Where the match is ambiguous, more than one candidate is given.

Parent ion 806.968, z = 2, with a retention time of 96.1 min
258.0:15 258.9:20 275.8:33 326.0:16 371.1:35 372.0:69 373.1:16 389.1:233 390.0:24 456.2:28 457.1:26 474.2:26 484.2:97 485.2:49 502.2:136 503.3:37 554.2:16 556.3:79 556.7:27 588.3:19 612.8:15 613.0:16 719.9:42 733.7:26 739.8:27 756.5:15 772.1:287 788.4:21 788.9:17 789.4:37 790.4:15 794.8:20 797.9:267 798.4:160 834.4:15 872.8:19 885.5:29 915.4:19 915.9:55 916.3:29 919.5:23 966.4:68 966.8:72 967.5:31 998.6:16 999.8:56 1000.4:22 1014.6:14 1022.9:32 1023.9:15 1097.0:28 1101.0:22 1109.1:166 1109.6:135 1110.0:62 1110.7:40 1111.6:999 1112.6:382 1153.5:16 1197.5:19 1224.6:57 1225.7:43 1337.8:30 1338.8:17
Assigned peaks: [(588.3, "y6"), (885.5, "y9"), (1111.6, "y11"), (556.3, "y11++"), (1224.6, "y12"), (1337.8, "y13"), (389.1, "b3"), (502.2, "b4"), (371.1, "b3-H2O"), (372.0, "b3-NH3"), (484.2, "b4-H2O"), (474.2, "a4"), (797.9, "precursor-H2O++"), (390.0, "b3 isotope"), (503.3, "b4 isotope"), (1112.6, "y11 isotope"), (1225.7, "y12 isotope"), (1338.8, "y13 isotope")]
Possible sequences:
- QFLIPESPIGASLIK (0.50)
- QFLLPESPIGASLIK (0.50)
Mass alone cannot separate the I and L versions.

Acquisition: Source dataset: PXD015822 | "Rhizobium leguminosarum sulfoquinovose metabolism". The sample analysed here came from Rhizobium cf. leguminosarum. The proteins had been digested by trypsin. Acquired on LTQ Orbitrap Elite with CID. Fragments were measured at unit resolution, so match them within 0.5 m/z.